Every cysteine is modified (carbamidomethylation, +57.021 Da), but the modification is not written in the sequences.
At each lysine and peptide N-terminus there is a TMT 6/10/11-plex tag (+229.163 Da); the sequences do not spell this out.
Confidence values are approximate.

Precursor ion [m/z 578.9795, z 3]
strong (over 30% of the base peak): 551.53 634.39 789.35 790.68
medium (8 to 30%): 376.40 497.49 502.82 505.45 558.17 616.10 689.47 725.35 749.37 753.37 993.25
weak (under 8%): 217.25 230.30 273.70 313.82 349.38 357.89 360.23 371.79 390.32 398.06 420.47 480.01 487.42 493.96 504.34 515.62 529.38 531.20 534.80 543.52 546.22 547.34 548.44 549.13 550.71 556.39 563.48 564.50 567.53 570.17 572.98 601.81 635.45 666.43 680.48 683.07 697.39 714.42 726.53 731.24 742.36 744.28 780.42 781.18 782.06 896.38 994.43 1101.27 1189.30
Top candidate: CRPVPFDEEK
Confidence: confident
Mods: only the fixed ones
Theoretical neutral mass: 1733.9176 Da
Precursor error: -0.6 ppm
Bonds covered: 8 of 9
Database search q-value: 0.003
Organism: Homo sapiens
Measured neutral mass: 1733.917 Da
Cleavage: one end was not made by the enzyme
Order not fixed by the main ion series: P3-V4
Assignments: 273.70 b2++; 371.79 b4++; 376.40 y1; 390.32 b1; 420.47 b5++; 487.42 y2-H2O; 493.96 b6++; 497.49 y6++; 505.45 y2; 529.38 b2-NH3; 546.22 b2; 551.53 b7++; 616.10 b8++; 634.39 y3; 635.45 y3 iso1; 680.48 b9++; 725.35 b4-NH3; 726.53 b4-NH3 iso1; 742.36 b4; 749.37 y4; 896.38 y5; 993.25 y6; 994.43 y6 iso1

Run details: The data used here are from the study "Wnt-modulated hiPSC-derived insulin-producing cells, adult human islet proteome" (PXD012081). The sample analysed here came from Homo sapiens. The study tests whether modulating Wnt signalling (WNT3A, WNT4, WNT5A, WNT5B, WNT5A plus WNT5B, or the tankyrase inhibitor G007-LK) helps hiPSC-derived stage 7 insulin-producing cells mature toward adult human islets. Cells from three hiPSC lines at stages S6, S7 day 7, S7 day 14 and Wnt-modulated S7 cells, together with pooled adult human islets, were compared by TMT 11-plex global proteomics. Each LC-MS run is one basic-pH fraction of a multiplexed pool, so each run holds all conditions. The sample: run type: fraction series; material: hiPSC-derived pancreatic endocrine cells and adult pancreatic islets (mixed in TMT pool); extract: basic pH reversed-phase peptide fraction. Enzyme used for proteolysis: trypsin. Mass spectrometer Orbitrap Fusion, fragmentation CID. Fragments were measured at unit resolution, so match them within 0.5 m/z.